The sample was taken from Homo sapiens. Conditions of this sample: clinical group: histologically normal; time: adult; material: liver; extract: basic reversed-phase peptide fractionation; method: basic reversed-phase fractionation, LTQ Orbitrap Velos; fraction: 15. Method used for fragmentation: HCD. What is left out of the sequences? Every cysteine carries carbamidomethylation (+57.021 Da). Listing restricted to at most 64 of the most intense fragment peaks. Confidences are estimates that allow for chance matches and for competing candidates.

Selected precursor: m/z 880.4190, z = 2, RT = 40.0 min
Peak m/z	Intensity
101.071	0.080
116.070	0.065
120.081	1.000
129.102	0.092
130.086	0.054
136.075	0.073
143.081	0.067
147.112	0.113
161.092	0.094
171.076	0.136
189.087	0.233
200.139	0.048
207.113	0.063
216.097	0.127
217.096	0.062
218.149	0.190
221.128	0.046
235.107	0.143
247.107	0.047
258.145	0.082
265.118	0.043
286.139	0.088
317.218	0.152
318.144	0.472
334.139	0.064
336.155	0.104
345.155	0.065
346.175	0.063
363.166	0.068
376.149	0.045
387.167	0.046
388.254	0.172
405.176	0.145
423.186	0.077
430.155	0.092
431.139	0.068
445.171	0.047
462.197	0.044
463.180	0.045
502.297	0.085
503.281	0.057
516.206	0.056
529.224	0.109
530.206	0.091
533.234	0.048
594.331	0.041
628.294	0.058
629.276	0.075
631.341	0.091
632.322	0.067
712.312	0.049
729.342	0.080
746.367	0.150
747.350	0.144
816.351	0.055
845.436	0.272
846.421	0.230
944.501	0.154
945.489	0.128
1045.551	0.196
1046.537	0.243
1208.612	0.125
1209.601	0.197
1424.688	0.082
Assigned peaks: y1 147.112 | y2 218.149 | y3 317.218 | y4 388.254 | y5 503.281 | y6 632.322 | y7 747.350 | y8 846.421 | y9 945.489 | y10 1046.537 | y11 1209.601 | y13 1424.688 | b2 189.087 | b3 336.155 | b4 423.186 | y1-H2O 129.102 | y1-NH3 130.086 | y2-H2O 200.139 | y7-H2O 729.342 | b2-H2O 171.076 | b3-H2O 318.144 | b4-H2O 405.176 | b5-H2O 533.234 | a2 161.092 | FS-CO internal 207.113 | SQ internal 216.097 | FS-H2O internal 217.096 | FS internal 235.107 | YT-H2O internal 247.107 | YT internal 265.118 | N(deam)AV internal 286.139 | FSQ-H2O internal 345.155 | FSQ internal 363.166 | DEN(deam)A internal 431.139 | imm Q 101.071 | imm F 120.081 | imm Y 136.075
Possible sequences:
1. STFSQYTVVDEN(deam)AVAK 90%
2. STFSQ(deam)YTVVDENAVAK 5%
Localization is not certain.
Elemental formula: C77H118N18O29 | Share of listed intensity explained: 70% | Backbone bonds with an ion: 14 of 15 | Observed mass: 1758.823 Da | Order taken from the database: S1-T2